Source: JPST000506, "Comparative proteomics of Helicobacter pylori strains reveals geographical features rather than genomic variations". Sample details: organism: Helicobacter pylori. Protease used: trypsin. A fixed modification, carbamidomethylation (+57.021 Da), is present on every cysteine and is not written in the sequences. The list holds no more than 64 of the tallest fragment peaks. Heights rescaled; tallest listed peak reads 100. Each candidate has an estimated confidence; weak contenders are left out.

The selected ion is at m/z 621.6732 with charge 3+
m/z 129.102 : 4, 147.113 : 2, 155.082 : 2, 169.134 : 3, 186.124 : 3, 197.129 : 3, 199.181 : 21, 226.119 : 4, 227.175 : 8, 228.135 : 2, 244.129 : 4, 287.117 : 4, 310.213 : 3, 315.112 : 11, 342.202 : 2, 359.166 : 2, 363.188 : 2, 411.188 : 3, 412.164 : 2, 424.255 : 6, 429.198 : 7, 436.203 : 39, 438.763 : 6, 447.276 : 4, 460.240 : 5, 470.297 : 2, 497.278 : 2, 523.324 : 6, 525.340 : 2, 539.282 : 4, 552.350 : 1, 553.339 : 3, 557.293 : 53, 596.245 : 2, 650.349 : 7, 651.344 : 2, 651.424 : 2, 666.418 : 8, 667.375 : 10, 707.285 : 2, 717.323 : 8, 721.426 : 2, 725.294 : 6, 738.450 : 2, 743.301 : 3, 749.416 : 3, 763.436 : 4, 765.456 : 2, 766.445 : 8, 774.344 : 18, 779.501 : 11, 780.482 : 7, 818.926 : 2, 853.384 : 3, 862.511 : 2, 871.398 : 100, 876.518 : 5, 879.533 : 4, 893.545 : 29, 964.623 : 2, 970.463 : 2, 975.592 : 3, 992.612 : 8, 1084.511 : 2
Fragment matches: 147.113 = y1 +K; 363.188 = y3 +SE; 460.240 = y4 +P; 557.293 = y5 +P; 717.323 = y6 +C; 359.166 = y6 2+; 774.344 = y7 +G; 871.398 = y8 +P; 436.203 = y8 2+; 970.463 = y9 +V; 1084.511 = y10 +N; 818.926 = y15 2+; 227.175 = b2 +II; 342.202 = b3 +D; 470.297 = b4 +K; 666.418 = b6 +PV; 779.501 = b7 +I; 893.545 = b8 +N; 447.276 = b8 2+; 992.612 = b9 +V; 129.102 = y1-H2O; 539.282 = y5-H2O; 853.384 = y8-H2O; 876.518 = b8-NH3; 438.763 = b8-NH3 2+; 975.592 = b9-NH3; 199.181 = a2; 964.623 = a9; 155.082 = PG internal; 169.134 = PV-CO internal; 197.129 = PV internal; 228.135 = IN internal; 244.129 = DK internal; 310.213 = PVI internal; 315.112 = PGC internal; 411.188 = PPSE internal; 412.164 = PGCP internal; 424.255 = PVIN internal; 523.324 = PVINV internal; 596.245 = PGCPPS internal
Rank 1: IIDKPVINVPGCPPSEK (almost certain)
PTMs: only the fixed ones
Elemental formula: C83H139N21O25S
Calculated mass: 1861.9972 Da
Error: +0.3 ppm
Explained intensity: 82%
Backbone bonds with an ion: 13 of 16